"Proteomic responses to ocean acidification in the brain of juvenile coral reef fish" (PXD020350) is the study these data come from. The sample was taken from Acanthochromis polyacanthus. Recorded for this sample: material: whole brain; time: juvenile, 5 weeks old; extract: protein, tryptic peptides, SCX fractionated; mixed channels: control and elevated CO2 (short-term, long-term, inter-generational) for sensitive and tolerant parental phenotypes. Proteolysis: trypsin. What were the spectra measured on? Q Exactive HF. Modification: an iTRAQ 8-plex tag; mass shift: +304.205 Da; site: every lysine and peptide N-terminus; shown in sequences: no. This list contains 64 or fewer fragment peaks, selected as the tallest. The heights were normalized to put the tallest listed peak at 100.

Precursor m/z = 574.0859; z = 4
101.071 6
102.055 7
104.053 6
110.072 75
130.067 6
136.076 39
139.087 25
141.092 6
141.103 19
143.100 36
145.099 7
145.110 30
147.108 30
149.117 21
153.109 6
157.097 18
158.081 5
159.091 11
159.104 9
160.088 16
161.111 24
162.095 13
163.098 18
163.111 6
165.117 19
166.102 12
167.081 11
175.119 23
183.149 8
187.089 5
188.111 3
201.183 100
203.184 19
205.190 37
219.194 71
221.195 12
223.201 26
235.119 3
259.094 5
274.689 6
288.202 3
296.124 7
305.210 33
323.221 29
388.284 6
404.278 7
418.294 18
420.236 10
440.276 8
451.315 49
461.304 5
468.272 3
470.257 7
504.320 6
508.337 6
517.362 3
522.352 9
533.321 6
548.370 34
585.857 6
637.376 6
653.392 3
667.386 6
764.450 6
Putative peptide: KVGNYYVPSEPK
P(correct): 90%
Competing matches: none
Formula: C85[13C]21H169N24[15N]3O28
Theoretical neutral mass: 2292.3246 Da
Precursor error: -4.4 ppm
Cleavages seen: 6 of 11
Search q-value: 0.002
Taxon: Acanthochromis polyacanthus
Order not shown by the fragments: K1-N4, V7-P8, S9-E10
Fragment ions:
102.055 immonium E
136.076 immonium Y
274.689 y2^2
305.210 tag ion
451.315 y1
504.320 b4^2
548.370 y2
585.857 b5^2
667.386 b6^2
764.450 y4